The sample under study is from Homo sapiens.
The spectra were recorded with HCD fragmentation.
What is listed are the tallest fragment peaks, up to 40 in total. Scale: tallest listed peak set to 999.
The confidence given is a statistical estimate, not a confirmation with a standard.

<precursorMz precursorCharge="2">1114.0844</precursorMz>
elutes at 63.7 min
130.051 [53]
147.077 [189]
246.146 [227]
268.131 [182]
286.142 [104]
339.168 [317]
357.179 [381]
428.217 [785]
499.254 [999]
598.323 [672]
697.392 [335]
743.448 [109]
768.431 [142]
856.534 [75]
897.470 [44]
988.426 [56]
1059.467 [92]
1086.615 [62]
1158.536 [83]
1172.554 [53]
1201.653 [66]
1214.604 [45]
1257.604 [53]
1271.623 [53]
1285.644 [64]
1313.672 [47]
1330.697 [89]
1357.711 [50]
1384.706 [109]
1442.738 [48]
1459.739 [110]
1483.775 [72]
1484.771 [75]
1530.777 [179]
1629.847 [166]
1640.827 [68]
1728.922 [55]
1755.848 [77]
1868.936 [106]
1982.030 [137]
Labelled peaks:
147.077 → y1
246.146 → y2
743.448 → y6
856.534 → y7
1086.615 → y9
1201.653 → y10
1330.697 → y11
1459.739 → y12
1530.777 → y13
1629.847 → y14
1728.922 → y15
286.142 → b3
357.179 → b4
428.217 → b5
499.254 → b6
598.323 → b7
697.392 → b8
768.431 → b9
897.470 → b10
1640.827 → b16
1755.848 → b17
1868.936 → b18
1982.030 → b19
130.051 → y1-NH3
1313.672 → y11-NH3
268.131 → b3-H2O
339.168 → b4-H2O
Peptide candidates:
1) (+42.01)-AATAAAVVAEEDTELRDLLVQ (99%)
Mods: acetylation on the N-terminus
Molecular formula: C95H159N25O36
Precursor mass error: +7.3 ppm
Bond coverage: 17 of 20
Taxon: Homo sapiens